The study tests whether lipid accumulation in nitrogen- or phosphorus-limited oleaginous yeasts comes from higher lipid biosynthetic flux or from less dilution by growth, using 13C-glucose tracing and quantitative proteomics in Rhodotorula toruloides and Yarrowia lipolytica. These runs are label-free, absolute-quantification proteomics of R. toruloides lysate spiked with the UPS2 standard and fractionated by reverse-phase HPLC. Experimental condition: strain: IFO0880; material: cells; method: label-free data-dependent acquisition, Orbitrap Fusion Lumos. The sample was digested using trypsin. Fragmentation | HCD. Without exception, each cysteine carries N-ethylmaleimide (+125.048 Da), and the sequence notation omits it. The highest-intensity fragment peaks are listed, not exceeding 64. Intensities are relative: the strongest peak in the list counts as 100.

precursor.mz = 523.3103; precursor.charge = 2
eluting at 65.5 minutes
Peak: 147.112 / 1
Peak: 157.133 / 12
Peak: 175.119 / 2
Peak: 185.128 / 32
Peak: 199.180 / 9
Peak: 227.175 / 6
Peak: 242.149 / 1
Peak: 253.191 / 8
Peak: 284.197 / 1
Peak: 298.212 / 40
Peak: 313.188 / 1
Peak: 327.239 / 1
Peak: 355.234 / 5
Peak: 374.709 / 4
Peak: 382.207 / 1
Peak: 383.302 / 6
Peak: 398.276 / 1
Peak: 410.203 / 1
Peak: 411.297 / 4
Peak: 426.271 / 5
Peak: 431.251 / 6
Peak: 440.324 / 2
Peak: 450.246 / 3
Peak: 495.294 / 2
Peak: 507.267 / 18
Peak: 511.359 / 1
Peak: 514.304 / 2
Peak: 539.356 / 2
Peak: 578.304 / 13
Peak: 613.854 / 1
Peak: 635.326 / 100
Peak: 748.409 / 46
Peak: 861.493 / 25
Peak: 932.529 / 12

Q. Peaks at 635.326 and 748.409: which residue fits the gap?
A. The spacing of 113.083 matches leucine or isoleucine (L/I), whose residue mass is 113.084.

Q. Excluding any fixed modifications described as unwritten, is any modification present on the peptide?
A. No, none.

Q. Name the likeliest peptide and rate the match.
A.
* IALLGAGGFAR: very high

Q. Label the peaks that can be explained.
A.
a2 157.133
y1 175.119
b2 185.128
internal LL-CO 199.180
internal LL 227.175
internal LGA 242.149
internal LLG 284.197
b3 298.212
internal ALLG 355.234
y8^2 374.709
a4 383.302
b4 411.297
y9^2 431.251
y4 450.246
y5 507.267
a6 511.359
p-H2O^2 514.304
b6 539.356
y6 578.304
y7 635.326
y8 748.409
y9 861.493
y10 932.529

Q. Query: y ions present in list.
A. y1, y4, y5, y6, y7, y8, y9 and y10.

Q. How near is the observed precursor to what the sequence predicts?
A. Error in ppm: -1.9 (calculated m/z 523.3113).

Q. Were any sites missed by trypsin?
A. None.